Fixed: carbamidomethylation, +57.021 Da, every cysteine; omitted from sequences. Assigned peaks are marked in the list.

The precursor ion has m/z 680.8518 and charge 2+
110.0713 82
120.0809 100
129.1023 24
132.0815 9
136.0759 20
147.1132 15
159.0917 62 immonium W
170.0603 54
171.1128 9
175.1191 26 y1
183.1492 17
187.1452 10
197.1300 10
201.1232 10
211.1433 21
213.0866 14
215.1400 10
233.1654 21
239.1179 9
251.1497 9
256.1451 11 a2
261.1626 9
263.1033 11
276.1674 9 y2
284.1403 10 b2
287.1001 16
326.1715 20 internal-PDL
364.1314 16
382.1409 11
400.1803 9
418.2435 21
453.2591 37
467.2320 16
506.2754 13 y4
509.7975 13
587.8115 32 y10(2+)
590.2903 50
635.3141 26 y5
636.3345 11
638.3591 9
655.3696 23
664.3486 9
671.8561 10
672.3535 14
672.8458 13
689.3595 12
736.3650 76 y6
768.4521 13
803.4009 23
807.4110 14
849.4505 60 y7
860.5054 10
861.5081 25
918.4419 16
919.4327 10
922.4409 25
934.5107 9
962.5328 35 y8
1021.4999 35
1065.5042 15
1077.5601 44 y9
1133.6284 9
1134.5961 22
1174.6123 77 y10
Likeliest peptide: WPDLLTEMVTR
Match probability: 0.99
Modified residues: none
Formula: C61H97N15O18S
Calculated mass: 1359.6857 Da
Error: +2.5 ppm
Share of listed intensity explained: 34%
Bond coverage: 9 of 10
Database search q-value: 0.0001
Precursor neutral mass: 1359.689 Da
Stretches of unproven order: M8-V9
Probable co-eluting peptide: DGNLVDDFVFDGGVGDVGSR (3+), giving b3 (287.1001), b4 (400.1803), y4 (418.2435), y6 (590.2903), y7 (689.3595), y9 (803.4009)

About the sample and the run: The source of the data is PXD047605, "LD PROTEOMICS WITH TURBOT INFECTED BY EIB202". Sample organism: Scophthalmus maximus. Recorded for this sample: material: liver lipid droplets; time: 48 hours post-injection; treatment: PBS injection (control). Cleavage enzyme: trypsin. The fragmentation method was HCD, and the measurements were made on Q Exactive HF.